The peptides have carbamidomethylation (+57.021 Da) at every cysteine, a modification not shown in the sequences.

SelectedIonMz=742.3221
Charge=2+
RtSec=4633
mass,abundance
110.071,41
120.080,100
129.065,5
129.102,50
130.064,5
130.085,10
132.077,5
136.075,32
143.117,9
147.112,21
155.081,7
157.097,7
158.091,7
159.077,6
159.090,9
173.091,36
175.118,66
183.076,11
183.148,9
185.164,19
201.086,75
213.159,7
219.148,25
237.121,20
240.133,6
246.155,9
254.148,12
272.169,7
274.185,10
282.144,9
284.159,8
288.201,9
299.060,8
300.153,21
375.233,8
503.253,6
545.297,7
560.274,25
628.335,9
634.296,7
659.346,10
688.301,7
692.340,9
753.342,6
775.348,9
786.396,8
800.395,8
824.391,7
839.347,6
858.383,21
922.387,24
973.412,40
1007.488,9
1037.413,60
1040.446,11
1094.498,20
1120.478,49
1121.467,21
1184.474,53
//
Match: EAVFDDDM[Oxidation]EQLR
Conf.: 0.99
Calculated mass: 1482.6297 Da | Error: -0.0 ppm | Share of listed intensity explained: 52% | Cleavages seen: 8 of 11 | Observed mass: 1482.630 Da | Order not fixed by the main ion series: E1-A2, E9-Q10
Annotation: 120.080 imm F, 158.091 y1-NH3, 173.091 a2, 175.118 y1, 183.076 b2-H2O, 201.086 b2, 282.144 b3-H2O, 288.201 y2, 300.153 b3, 545.297 y4, 628.335 y5-CH4SO, 692.340 y5, 922.387 y7, 973.412 y8-CH4SO, 1037.413 y8, 1120.478 y9-CH4SO, 1184.474 y9

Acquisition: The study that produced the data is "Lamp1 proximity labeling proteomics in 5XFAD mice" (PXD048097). In terms of species, the sample is from Mus musculus. Recorded for this sample: treatment: proximity labeling with Lamp1 bait. The proteins were cleaved with trypsin. Spectra were acquired by HCD fragmentation; the instrument was Q Exactive.